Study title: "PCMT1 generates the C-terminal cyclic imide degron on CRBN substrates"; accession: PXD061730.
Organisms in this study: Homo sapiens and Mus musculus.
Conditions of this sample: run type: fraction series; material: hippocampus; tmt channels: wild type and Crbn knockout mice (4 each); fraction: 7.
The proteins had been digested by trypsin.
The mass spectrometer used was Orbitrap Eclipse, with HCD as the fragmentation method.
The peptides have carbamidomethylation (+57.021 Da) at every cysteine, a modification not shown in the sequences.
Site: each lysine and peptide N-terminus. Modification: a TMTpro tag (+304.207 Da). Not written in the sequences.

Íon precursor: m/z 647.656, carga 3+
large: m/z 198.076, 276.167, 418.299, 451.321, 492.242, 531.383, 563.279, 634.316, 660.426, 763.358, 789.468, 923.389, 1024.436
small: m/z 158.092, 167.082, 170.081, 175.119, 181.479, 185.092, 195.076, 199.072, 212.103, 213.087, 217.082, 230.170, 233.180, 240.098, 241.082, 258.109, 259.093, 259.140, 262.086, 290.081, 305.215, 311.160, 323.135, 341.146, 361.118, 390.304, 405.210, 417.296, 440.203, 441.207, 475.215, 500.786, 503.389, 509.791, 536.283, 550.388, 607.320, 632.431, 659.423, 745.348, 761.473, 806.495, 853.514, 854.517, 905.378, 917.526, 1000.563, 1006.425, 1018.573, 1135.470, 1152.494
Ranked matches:
#1 LLEEQTCEAASETR, high, 99%
Chemical formula: C73[13C]7H134N20[15N]2O31S; Calculated mass: 1939.9482 Da; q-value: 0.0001; From protein: A-kinase anchor protein 8 (Akap8, Q9DBR0); Location: 620-633; Precursor neutral mass: 1939.946 Da
Fragment assignments:
b3 660.426
b2 531.383
b1 418.299
y6 634.316
b4 789.468
y8 923.389
y7 763.358
y2 276.167
y5 563.279
y9 1024.436
y4 492.242
y1 175.119
b5 917.526
a1 390.304
y7-H2O 745.348
whole tag 305.215
EE-H2O internal 241.082
y2-NH3 259.140
CEA internal 361.118
a3 632.431
CE internal 290.081
EQ-H2O internal 240.098
TC internal 262.086
a4 761.473
SE-H2O internal 199.072
b6-H2O 1000.563
y1-NH3 158.092
EE internal 259.093
y3 405.210
EQ internal 258.109
a2 503.389
b6 1018.573
y4-NH3 475.215
SE internal 217.082
y8-H2O 905.378
y10-NH3 1135.470
y10 1152.494
y9-H2O 1006.425